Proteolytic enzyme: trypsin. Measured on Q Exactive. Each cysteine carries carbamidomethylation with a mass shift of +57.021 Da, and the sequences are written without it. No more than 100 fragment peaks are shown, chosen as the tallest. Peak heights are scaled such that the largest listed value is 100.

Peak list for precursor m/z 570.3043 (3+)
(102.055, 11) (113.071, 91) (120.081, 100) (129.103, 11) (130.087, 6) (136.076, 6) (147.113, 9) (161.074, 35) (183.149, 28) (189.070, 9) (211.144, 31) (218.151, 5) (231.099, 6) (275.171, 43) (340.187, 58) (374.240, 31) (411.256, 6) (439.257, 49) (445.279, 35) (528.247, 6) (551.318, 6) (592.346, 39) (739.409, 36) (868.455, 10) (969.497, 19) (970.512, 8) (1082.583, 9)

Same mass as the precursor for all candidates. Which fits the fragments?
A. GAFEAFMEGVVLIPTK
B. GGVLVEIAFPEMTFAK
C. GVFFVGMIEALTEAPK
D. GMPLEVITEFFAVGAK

Option D, GMPLEVITEFFAVGAK. How many b and y ions does each candidate match? 1 for A, 2 for B, 1 for C and 12 for D.

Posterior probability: 99%
Matched peaks:
- y1, 147.113
- y2, 218.151
- y3, 275.171
- y4, 374.240
- y5, 445.279
- y6, 592.346
- y7, 739.409
- y8, 868.455
- y9, 969.497
- y10, 1082.583
- b2, 189.070
- b5, 528.247
- y1-H2O, 129.103
- y1-NH3, 130.087
- a2, 161.074
- int(PL-CO), 183.149
- int(PL), 211.144
- int(TE), 231.099
- int(PLE), 340.187
- int(PLEV), 439.257
- immonium E, 102.055
- immonium F, 120.081